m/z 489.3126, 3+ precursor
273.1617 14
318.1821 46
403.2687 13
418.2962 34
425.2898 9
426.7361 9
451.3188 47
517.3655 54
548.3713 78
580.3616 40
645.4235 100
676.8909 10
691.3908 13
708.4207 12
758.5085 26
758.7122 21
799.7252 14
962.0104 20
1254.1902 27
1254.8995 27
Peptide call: [TMTpro]-LVQLQEK[TMTpro] - high, 90%; else [TMTpro]-IVQLQEK[TMTpro] - very low, 5%
Chemical formula: C54[13C]14H118N12[15N]4O18; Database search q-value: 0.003; Neutral mass: 1464.916 Da; Stretches of unproven order: none
Peak identities, assuming the first:
418.2962,b1
451.3188,y1
517.3655,b2
580.3616,y2
645.4235,b3
691.3908,y3-NH3
708.4207,y3
758.5085,b4

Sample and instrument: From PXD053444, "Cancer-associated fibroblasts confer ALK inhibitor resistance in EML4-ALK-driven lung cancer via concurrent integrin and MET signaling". Origin (species): Homo sapiens. Conditions of this sample: run type: fraction series; extract: whole proteome (no phospho-enrichment); tmt channels: vehicle (DMSO) or ALK inhibitor (AL1), monoculture or coculture with fibroblasts, 4 replicates each; fraction: 21. Cleavage enzyme: trypsin. Analysis was carried out on Q Exactive.